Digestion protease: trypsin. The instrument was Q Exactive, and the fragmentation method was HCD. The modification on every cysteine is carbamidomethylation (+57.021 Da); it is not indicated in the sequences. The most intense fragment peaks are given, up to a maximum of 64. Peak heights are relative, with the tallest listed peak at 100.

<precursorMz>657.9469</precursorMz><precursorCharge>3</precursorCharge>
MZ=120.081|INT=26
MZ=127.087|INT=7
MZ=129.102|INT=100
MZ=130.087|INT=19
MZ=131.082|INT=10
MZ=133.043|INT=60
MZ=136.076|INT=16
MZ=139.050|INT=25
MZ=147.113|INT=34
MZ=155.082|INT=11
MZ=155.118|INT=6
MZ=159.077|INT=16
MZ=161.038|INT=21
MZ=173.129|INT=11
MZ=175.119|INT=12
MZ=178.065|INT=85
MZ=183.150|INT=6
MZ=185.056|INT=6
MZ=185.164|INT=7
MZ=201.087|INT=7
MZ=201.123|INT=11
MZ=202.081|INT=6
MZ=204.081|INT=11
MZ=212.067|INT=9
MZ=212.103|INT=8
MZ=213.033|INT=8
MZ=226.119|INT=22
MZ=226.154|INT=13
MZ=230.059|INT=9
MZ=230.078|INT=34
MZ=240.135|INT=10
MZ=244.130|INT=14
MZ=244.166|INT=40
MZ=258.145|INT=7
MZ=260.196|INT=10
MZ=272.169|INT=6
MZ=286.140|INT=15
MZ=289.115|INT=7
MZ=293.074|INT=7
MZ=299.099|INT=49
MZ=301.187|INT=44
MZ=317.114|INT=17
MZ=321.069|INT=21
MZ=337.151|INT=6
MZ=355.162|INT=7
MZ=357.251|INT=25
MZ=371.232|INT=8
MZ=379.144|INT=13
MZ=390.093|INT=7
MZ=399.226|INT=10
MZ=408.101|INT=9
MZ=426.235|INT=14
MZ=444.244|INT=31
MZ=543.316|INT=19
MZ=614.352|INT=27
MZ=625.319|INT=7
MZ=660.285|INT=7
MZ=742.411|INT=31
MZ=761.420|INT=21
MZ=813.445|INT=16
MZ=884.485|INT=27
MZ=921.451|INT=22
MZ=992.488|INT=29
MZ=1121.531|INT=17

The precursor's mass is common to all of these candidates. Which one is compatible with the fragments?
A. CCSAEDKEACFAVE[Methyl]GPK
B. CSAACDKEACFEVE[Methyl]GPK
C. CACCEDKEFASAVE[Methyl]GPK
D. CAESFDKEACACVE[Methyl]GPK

Select A (CCSAEDKEACFAVE[Methyl]GPK).

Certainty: strong, 90%
Fragment matches: y1 = 147.11 | y2 = 244.17 | y3 = 301.19 | y4 = 444.24 | y5 = 543.32 | y6 = 614.35 | y7 = 761.42 | y8 = 921.45 | y9 = 992.49 | y10 = 1121.53 | y11 2+ = 625.32 | b2 = 321.07 | b3 = 408.10 | y1-H2O = 129.10 | y1-NH3 = 130.09 | y2-H2O = 226.15 | y4-H2O = 426.24 | b3-H2O = 390.09 | a1 = 133.04 | a2 = 293.07 | internal ACF = 379.14 | immonium F = 120.08